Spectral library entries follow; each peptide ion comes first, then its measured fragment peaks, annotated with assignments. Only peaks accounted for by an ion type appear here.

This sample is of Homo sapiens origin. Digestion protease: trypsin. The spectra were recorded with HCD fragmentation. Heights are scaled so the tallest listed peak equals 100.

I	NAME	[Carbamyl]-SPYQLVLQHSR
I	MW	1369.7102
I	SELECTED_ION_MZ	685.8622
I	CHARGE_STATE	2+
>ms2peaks
Masse 101.071 Int. 8 (immonium Q),
Masse 110.072 Int. 25 (immonium H),
Masse 136.076 Int. 66 (immonium Y),
Masse 175.119 Int. 28 (y(1)),
Masse 210.088 Int. 13 (b(2)-H2O),
Masse 228.098 Int. 4 (b(2)),
Masse 262.152 Int. 15 (y(2)),
Masse 382.185 Int. 5 (y(3)-NH3),
Masse 389.182 Int. 72 (int(PYQ)),
Masse 391.161 Int. 9 (b(3)),
Masse 399.210 Int. 30 (y(3)),
Masse 482.276 Int. 10 (y(8)-NH3 2+),
Masse 490.787 Int. 7 (y(8) 2+),
Masse 502.194 Int. 7 (b(4)-NH3),
Masse 502.266 Int. 20 (int(PYQL)),
Masse 519.220 Int. 11 (b(4)),
Masse 527.268 Int. 33 (y(4)),
Masse 572.318 Int. 16 (y(9) 2+),
Masse 601.334 Int. 11 (int(PYQLV)),
Masse 612.334 Int. 14 (y(10)-NH3 2+),
Masse 620.844 Int. 50 (y(10) 2+),
Masse 632.307 Int. 8 (b(5)),
Masse 640.353 Int. 100 (y(5)),
Masse 739.422 Int. 89 (y(6)),
Masse 835.476 Int. 6 (y(7)-NH3),
Masse 852.506 Int. 80 (y(7)),
Masse 963.536 Int. 12 (y(8)-NH3),
Masse 980.564 Int. 59 (y(8)),
Masse 1143.628 Int. 24 (y(9))
How sure: 99%

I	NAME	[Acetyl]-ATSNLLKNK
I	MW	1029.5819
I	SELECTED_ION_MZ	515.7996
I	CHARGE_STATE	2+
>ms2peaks
Masse 129.102 Int. 43 (y(1)-H2O),
Masse 130.087 Int. 4 (y(1)-NH3),
Masse 147.113 Int. 28 (y(1)),
Masse 197.092 Int. 6 (b(2)-H2O),
Masse 215.103 Int. 40 (b(2)),
Masse 261.157 Int. 47 (y(2)),
Masse 284.125 Int. 28 (b(3)-H2O),
Masse 389.251 Int. 36 (y(3)),
Masse 398.169 Int. 13 (b(4)-H2O),
Masse 408.750 Int. 16 (y(7) 2+),
Masse 416.175 Int. 16 (b(4)),
Masse 450.767 Int. 7 (y(8)-NH3 2+),
Masse 459.276 Int. 100 (y(8) 2+),
Masse 502.338 Int. 37 (y(4)),
Masse 506.795 Int. 100 (prec-H2O 2+),
Masse 529.260 Int. 60 (b(5)),
Masse 615.421 Int. 24 (y(5)),
Masse 712.437 Int. 8 (y(6)-NH3),
Masse 729.464 Int. 40 (y(6)),
Masse 799.474 Int. 14 (y(7)-NH3),
Masse 816.497 Int. 46 (y(7)),
Masse 917.546 Int. 26 (y(8))
How sure: 99%

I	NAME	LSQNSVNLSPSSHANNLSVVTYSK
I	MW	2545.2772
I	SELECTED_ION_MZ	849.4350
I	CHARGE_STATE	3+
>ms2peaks
Masse 101.071 Int. 51 (immonium Q),
Masse 110.072 Int. 66 (immonium H),
Masse 129.102 Int. 100 (y(1)-H2O),
Masse 130.086 Int. 30 (y(1)-NH3),
Masse 136.076 Int. 56 (immonium Y),
Masse 147.113 Int. 39 (y(1)),
Masse 173.128 Int. 26 (a(2)),
Masse 183.113 Int. 10 (b(2)-H2O),
Masse 201.123 Int. 23 (b(2)),
Masse 234.144 Int. 37 (y(2)),
Masse 272.122 Int. 6 (int(SPS)),
Masse 283.139 Int. 13 (int(NSV-H2O)),
Masse 301.149 Int. 10 (int(NSV)),
Masse 311.171 Int. 9 (b(3)-H2O),
Masse 312.129 Int. 11 (int(SSH)),
Masse 315.166 Int. 8 (int(NLS)),
Masse 330.140 Int. 11 (int(SQN)),
Masse 397.206 Int. 26 (y(3)),
Masse 498.257 Int. 49 (y(4)),
Masse 512.241 Int. 7 (b(5)-H2O),
Masse 597.317 Int. 24 (y(5)),
Masse 783.423 Int. 12 (y(7)),
Masse 802.404 Int. 43 (y(15) 2+),
Masse 845.915 Int. 12 (y(16) 2+),
Masse 902.467 Int. 7 (y(17) 2+),
Masse 959.475 Int. 9 (y(18) 2+),
Masse 1124.584 Int. 12 (y(10))
How sure: 99%

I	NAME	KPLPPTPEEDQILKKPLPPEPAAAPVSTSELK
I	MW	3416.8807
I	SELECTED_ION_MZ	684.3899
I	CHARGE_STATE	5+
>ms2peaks
Masse 129.103 Int. 12 (y(1)-H2O),
Masse 141.104 Int. 5 (int(PA-CO)),
Masse 147.114 Int. 6 (y(1)),
Masse 169.099 Int. 10 (int(PA)),
Masse 169.135 Int. 27 (int(PV-CO)),
Masse 197.130 Int. 13 (int(PV)),
Masse 211.146 Int. 4 (int(PL)),
Masse 226.157 Int. 8 (b(2)),
Masse 227.104 Int. 5 (int(PE)),
Masse 240.136 Int. 11 (int(PAA)),
Masse 260.199 Int. 15 (y(2)),
Masse 284.162 Int. 5 (int(PVS)),
Masse 296.163 Int. 3 (int(PPT)),
Masse 311.175 Int. 7 (int(PAAA)),
Masse 321.231 Int. 13 (b(3)-H2O),
Masse 324.157 Int. 12 (int(PPE)),
Masse 339.241 Int. 25 (b(3)),
Masse 405.166 Int. 5 (int(STSE)),
Masse 436.295 Int. 10 (b(4)),
Masse 466.267 Int. 5 (y(9) 2+),
Masse 476.276 Int. 12 (y(4)),
Masse 577.324 Int. 16 (y(5)),
Masse 585.827 Int. 4 (y(12) 2+),
Masse 601.287 Int. 6 (int(PVSTSE)),
Masse 608.302 Int. 5 (b(11)-NH3 2+),
Masse 616.817 Int. 21 (b(11) 2+),
Masse 664.356 Int. 100 (y(6)),
Masse 664.848 Int. 5 (b(12)-NH3 2+),
Masse 673.359 Int. 18 (b(12) 2+),
Masse 729.903 Int. 9 (b(13) 2+),
Masse 745.421 Int. 3 (y(7)-H2O),
Masse 750.096 Int. 27 (b(20) 3+),
Masse 763.426 Int. 33 (y(7)),
Masse 782.455 Int. 5 (b(21) 3+),
Masse 793.948 Int. 5 (b(14) 2+),
Masse 794.455 Int. 5 (b(14) 2+ isotope),
Masse 806.129 Int. 28 (b(22) 3+),
Masse 829.808 Int. 39 (b(23) 3+),
Masse 842.463 Int. 6 (y(8)-H2O),
Masse 853.486 Int. 51 (b(24) 3+),
Masse 931.520 Int. 6 (y(9)),
Masse 989.542 Int. 4 (b(9)),
Masse 1002.551 Int. 6 (y(10)),
Masse 1104.569 Int. 10 (b(10)),
Masse 1124.644 Int. 13 (b(20) 2+),
Masse 1232.621 Int. 11 (b(11)),
Masse 1345.702 Int. 8 (b(12)),
Masse 1458.802 Int. 5 (b(13))
How sure: 99%

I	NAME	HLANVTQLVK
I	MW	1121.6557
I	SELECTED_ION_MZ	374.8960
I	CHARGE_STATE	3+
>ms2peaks
Masse 110.073 Int. 49 (immonium H),
Masse 129.104 Int. 33 (y(1)-H2O),
Masse 130.088 Int. 30 (y(1)-NH3),
Masse 147.114 Int. 51 (y(1)),
Masse 185.131 Int. 3 (int(LA)),
Masse 212.106 Int. 3 (int(TQ-H2O)),
Masse 214.157 Int. 4 (int(QL-CO)),
Masse 223.158 Int. 42 (a(2)),
Masse 228.172 Int. 5 (y(2)-H2O),
Masse 230.116 Int. 34 (int(TQ)),
Masse 242.152 Int. 5 (int(QL)),
Masse 246.183 Int. 26 (y(2)),
Masse 251.153 Int. 99 (b(2)),
Masse 299.174 Int. 4 (int(LAN)),
Masse 304.180 Int. 51 (b(3)-H2O),
Masse 309.674 Int. 14 (b(6)-H2O 2+),
Masse 322.189 Int. 19 (b(3)),
Masse 341.221 Int. 10 (int(QLV)),
Masse 343.200 Int. 24 (int(TQL)),
Masse 359.267 Int. 27 (y(3)),
Masse 408.239 Int. 15 (a(4)),
Masse 418.223 Int. 4 (b(4)-H2O),
Masse 436.234 Int. 100 (b(4)),
Masse 469.318 Int. 22 (y(4)-H2O),
Masse 470.303 Int. 39 (y(4)-NH3),
Masse 487.331 Int. 34 (y(4)),
Masse 507.308 Int. 11 (a(5)),
Masse 518.279 Int. 5 (b(5)-NH3),
Masse 535.305 Int. 45 (b(5)),
Masse 588.377 Int. 37 (y(5))
How sure: 99%